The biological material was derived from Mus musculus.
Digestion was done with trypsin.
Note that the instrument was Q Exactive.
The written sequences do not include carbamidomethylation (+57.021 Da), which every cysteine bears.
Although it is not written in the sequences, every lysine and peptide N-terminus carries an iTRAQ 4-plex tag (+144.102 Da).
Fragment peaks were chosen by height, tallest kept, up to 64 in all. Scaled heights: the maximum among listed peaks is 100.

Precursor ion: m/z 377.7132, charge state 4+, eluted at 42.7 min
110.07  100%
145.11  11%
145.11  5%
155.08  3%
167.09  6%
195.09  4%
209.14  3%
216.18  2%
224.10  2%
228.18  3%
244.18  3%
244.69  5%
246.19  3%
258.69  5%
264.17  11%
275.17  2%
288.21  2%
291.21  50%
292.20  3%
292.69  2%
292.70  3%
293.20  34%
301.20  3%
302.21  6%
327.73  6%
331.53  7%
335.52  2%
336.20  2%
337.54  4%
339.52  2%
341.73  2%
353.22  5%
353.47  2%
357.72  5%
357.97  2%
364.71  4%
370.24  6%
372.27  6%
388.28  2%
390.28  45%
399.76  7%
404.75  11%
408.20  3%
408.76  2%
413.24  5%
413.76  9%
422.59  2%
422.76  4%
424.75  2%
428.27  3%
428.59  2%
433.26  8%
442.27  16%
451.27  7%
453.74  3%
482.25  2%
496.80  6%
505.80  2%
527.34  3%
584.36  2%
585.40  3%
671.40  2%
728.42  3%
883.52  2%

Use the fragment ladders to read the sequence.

A neutral mass of 1506.824 Da follows from the precursor at m/z 377.7132 with charge 4+.

Start at 19.018 (water plus a proton) and follow the y series from the C-terminus:
y1 291.21: +272.19 = K(+144.10)
y2 390.28: +99.07 = V
y3 527.34: +137.06 = H
y4 584.36: +57.02 = G
y5 671.40: +87.04 = S
y6 728.42: +57.02 = G
What is left from the last y ion to MH+: 779.41 = a gap (residues unknown)

That gives <779.41>GSGHVK; these steps do not settle the rest.

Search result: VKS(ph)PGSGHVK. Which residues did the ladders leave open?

779.41: (itraq4)-VK(itraq4)S(ph)P, 779.419 by calculation
The whole peptide comes to 1506.828 Da, against 1506.824 measured.

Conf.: 99%
Ions assigned:
ion	m/z
Imm-H	110.07
cleaved tag	145.11
int(PG)	155.08
int(GH-CO)	167.09
int(GH)	195.09
a1+	216.18
b1+	244.18
b2++	258.69
y3++	264.17
y1+	291.21
y4++	292.69
b3-H3PO4++	293.20
y5++	336.20
b4-H3PO4++	341.73
precursor-H3PO4++++	353.22
precursor-H3PO4++++ iso1	353.47
y6++	364.71
b5-H3PO4++	370.24
y2-H2O+	372.27
y2+	390.28
y7++	413.24
b6-H3PO4++	413.76
b7-H3PO4++	442.27
b6-H2O++	453.74
b7-H2O++	482.25
y3+	527.34
y4+	584.36
b3-H3PO4+	585.40
y5+	671.40
y6+	728.42
b7-H3PO4+	883.52